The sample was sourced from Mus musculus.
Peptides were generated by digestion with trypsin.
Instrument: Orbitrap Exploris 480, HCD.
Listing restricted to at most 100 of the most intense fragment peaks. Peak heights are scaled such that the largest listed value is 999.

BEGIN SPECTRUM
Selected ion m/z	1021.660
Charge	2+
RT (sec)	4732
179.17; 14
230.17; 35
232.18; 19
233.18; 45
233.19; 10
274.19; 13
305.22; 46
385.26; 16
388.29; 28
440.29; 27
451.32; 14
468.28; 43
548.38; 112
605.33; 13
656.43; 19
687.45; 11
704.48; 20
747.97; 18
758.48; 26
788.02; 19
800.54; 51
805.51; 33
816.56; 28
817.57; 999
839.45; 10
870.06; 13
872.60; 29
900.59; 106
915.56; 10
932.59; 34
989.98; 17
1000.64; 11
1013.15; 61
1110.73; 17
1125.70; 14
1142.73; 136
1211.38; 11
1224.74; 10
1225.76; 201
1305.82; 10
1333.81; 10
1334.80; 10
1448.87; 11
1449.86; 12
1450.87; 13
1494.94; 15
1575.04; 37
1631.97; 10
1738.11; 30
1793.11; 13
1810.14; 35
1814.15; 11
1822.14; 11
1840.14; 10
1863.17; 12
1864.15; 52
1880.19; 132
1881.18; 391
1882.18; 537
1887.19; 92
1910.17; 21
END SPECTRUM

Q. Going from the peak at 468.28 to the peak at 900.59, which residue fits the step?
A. The observed gap, 432.31, agrees with the residue mass of lysine (K) with a TMTpro tag, 432.30.

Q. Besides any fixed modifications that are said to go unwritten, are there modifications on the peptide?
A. Yes, it carries a TMTpro tag on the N-terminus, a TMTpro tag on K2 and a TMTpro tag on K9.

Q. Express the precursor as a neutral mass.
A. Taking the proton mass 1.00728 off the m/z and then multiplying by 2 gives 2041.305 Da.

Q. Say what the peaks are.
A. 451.32 [y1+], 548.38 [y2+], 704.48 [y3+], 817.57 [y4+], 932.59 [y5+], 1142.73 [y7+], 1575.04 [y8+], 788.02 [y8++], 468.28 [b1+], 900.59 [b2+], 1110.73 [b4+], 1225.76 [b5+], 1494.94 [b7+], 747.97 [b7++], 687.45 [y3-NH3+], 800.54 [y4-NH3+], 915.56 [y5-NH3+], 1125.70 [y7-NH3+], 440.29 [a1+], 872.60 [a2+], 1013.15 [p-NH3++], 758.48 [int(K(+304.21)PLD)], 305.22 [whole tag]

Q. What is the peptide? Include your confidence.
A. (+304.21)-YK(+304.21)PLDLRPK(+304.21) (0.99)